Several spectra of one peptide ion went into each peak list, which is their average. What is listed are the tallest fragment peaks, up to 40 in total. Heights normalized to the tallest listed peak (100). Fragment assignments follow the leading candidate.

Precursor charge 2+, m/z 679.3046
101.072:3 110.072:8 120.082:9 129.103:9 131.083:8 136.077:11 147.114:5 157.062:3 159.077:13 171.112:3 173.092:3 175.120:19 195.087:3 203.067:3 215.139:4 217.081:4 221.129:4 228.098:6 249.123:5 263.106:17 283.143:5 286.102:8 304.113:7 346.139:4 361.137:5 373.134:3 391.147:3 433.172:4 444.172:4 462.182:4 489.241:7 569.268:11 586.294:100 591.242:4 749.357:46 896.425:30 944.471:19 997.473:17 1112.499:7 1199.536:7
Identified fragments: 175.120 y1+; 489.241 y4+; 586.294 y5+; 749.357 y6+; 896.425 y7+; 997.473 y8+; 1112.499 y9+; 1199.536 y10+; 159.077 b2+; 361.137 b4+; 462.182 b5+; 569.268 y5-NH3+; 228.098 b3-H2O+; 444.172 b5-H2O+; 591.242 b6-H2O+; 131.083 a2+; 203.067 int(SD); 217.081 int(DT); 221.129 int(TF-CO); 249.123 int(TF); 283.143 int(PGQ); 286.102 int(SDT-H2O); 304.113 int(SDT); 391.147 int(SSDT); 101.072 immonium Q; 120.082 immonium F; 136.077 immonium Y
Shortlist: {"ASSDTFYPGQER": 0.99}
Formula: C58H84N16O22; Monoisotopic mass: 1356.5946 Da; Matched intensity: 80%; Cleavages seen: 8 of 11; Order not shown by the fragments: A1-S2, G9-E11

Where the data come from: The sample originates from Escherichia coli. Fragmentation = HCD.